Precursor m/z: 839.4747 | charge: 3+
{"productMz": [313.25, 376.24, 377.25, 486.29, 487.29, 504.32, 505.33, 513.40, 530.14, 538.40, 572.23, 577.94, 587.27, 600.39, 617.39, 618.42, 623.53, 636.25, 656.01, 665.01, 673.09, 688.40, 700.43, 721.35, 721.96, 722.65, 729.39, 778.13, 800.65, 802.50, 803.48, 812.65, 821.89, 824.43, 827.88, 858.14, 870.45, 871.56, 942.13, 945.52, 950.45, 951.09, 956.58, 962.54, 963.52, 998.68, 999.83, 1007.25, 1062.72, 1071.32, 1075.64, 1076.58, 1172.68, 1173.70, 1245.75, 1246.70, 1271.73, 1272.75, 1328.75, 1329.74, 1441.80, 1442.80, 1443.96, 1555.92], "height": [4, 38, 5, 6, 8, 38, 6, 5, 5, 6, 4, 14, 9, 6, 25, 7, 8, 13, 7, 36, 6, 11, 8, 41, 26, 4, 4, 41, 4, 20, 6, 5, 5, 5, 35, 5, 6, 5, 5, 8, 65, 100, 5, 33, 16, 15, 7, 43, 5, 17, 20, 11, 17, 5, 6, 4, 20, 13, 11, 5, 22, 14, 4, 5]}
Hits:
* [+229.1629]-ILADSINSEVGILC[+57.0215]NALQK[+229.1629] (prob. 99%)
Mods: a TMT 6/10/11-plex tag on the N-terminus, carbamidomethylation on C14 and a TMT 6/10/11-plex tag on K19
Mass error: -2.5 ppm
Protein: Phenylalanine-4-hydroxylase (Pah, P04176)
Species: Rattus norvegicus
Peaks accounted for: {"376.24": "y1", "504.32": "y2", "617.39": "y3", "688.40": "y4", "802.50": "y5", "962.54": "y6", "1075.64": "y7", "538.40": "y7^2+", "1245.75": "y9", "623.53": "y9^2+", "673.09": "y10^2+", "729.39": "b5", "956.58": "b7", "1172.68": "b9", "587.27": "b9^2+", "1271.73": "b10", "636.25": "b10^2+", "1328.75": "b11", "665.01": "b11^2+", "1441.80": "b12", "721.35": "b12^2+", "778.13": "b13^2+", "858.14": "b14^2+", "950.45": "b16^2+", "1007.25": "b17^2+", "1071.32": "b18^2+", "486.29": "y2-H2O", "487.29": "y2-NH3", "600.39": "y3-NH3", "945.52": "y6-NH3", "824.43": "b6-H2O", "577.94": "b9-H2O^2+", "656.01": "b11-H2O^2+", "377.25": "y1 isotope", "505.33": "y2 isotope", "618.42": "y3 isotope", "803.48": "y5 isotope", "963.52": "y6 isotope", "1076.58": "y7 isotope", "1173.70": "b9 isotope", "1246.70": "y9 isotope", "1272.75": "b10 isotope", "1329.74": "b11 isotope", "1442.80": "b12 isotope"}

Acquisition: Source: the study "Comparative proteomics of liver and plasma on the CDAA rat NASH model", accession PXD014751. Derived from Rattus norvegicus. Conditions of this sample: strain: Han Wistar (RjHan:WI); time: 12 weeks on diet; diet: CDAA and CSAA animals mixed in one TMT plex. Protease for the digest: trypsin. Tandem mass spectra were obtained on Orbitrap Fusion Lumos by means of CID fragmentation. Expect fragment mass errors of up to 0.5 m/z.